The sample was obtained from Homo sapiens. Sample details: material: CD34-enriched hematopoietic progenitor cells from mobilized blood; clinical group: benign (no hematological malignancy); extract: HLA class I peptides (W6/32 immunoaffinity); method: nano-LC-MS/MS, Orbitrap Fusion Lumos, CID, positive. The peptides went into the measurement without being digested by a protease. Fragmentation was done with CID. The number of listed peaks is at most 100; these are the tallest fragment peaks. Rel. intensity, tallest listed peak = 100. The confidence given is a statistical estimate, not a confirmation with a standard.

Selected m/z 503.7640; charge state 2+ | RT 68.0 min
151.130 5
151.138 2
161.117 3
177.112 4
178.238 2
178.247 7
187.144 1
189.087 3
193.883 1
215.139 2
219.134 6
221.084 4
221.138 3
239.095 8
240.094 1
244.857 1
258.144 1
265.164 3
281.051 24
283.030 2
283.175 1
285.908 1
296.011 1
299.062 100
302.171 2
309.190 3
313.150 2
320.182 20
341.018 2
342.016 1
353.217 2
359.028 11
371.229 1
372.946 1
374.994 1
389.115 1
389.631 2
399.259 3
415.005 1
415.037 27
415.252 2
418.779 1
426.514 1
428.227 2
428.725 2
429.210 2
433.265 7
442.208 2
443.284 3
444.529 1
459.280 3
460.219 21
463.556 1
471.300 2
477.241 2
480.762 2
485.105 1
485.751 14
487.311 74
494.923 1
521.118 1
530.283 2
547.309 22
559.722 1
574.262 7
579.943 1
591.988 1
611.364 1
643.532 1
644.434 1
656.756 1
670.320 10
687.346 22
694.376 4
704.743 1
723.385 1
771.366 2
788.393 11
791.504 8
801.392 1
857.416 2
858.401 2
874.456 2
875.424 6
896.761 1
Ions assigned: 219.13 -> y2, 320.18 -> y3, 433.27 -> y4, 547.31 -> y5, 694.38 -> y6, 313.15 -> b4, 460.22 -> b5, 574.26 -> b6, 687.35 -> b7, 788.39 -> b8, 875.42 -> b9, 302.17 -> y3-H2O, 415.25 -> y4-H2O, 530.28 -> y5-NH3, 442.21 -> b5-H2O, 670.32 -> b7-NH3, 771.37 -> b8-NH3, 857.42 -> b9-H2O, 858.40 -> b9-NH3
Peptide: GPSAFNITSL
Match confidence: 0.99
Elemental formula: C45H71N11O15; Precursor error: +0.3 ppm; Bonds covered: 6 of 9; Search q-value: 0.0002; Protein match: WW domain-containing adapter protein with coiled-coil (WAC, Q9BTA9); Neutral mass: 1005.513 Da; Order not shown by the fragments: G1-A4